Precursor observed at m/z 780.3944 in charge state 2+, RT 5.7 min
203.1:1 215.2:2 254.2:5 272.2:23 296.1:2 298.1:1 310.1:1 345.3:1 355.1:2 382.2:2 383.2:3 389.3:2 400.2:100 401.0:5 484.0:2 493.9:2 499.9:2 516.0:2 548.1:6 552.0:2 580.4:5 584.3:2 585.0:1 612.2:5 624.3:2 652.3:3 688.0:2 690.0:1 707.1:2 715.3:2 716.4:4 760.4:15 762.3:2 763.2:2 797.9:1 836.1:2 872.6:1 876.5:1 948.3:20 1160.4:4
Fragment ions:
* 400.2 = y3
* 612.2 = y5
* 580.4 = y9++
* 401.0 = b4
* 548.1 = b5
* 948.3 = b8
* 1160.4 = b10
* 382.2 = y3-H2O
* 355.1 = y6-H2O++
Matches: {"LTADFREDPDPRK": "confident, 99%"}
Chemical formula: C67H106N20O23
Monoisotopic mass: 1558.7740 Da
Error: +0.2 ppm
Bonds covered: 4 of 12
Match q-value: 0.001
Precursor neutral mass: 1558.774 Da
Stretches of unproven order: L1-D4, R6-D8, P9-D10, P11-K13

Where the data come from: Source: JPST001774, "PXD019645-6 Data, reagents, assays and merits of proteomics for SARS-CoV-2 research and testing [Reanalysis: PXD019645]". Digestion enzyme: trypsin. Spectra were acquired on Orbitrap Fusion Lumos. Expect fragment mass errors of up to 0.5 m/z.